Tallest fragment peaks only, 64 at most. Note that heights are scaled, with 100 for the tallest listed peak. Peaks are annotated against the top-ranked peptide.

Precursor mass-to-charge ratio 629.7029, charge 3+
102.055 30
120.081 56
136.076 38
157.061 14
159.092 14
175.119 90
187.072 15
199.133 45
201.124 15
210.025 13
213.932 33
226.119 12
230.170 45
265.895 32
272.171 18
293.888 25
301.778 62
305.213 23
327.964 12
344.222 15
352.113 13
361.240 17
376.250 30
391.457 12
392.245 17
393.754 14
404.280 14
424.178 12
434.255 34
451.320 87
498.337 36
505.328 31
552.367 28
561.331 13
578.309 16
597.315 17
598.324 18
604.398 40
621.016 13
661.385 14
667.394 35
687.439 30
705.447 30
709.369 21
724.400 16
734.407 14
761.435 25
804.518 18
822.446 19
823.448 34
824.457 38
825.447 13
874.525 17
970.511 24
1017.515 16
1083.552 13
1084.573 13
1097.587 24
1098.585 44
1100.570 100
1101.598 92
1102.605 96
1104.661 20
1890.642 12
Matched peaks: 451.320 = y1; 604.398 = b3; 667.394 = y3; 505.328 = b2; 687.439 = b4-H2O; 102.055 = Imm-E; 705.447 = b4; 552.367 = y2; 305.213 = whole tag; 804.518 = b5; 392.245 = b1
Likeliest peptide: [TMTpro]-SLVTVSSEIDTK[TMTpro] (99%)
Monoisotopic mass: 1886.0858 Da
Precursor error: +0.6 ppm
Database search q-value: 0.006
Residues whose order the peaks leave open: S6-I9

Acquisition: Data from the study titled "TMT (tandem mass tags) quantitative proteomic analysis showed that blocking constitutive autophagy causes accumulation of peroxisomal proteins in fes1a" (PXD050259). The sample originates from Arabidopsis thaliana. Recorded for this sample: material: seedlings; medium: MS solid medium. The peptides come from proteins digested with trypsin. Fragmentation was carried out by HCD, with Q Exactive HF as the instrument.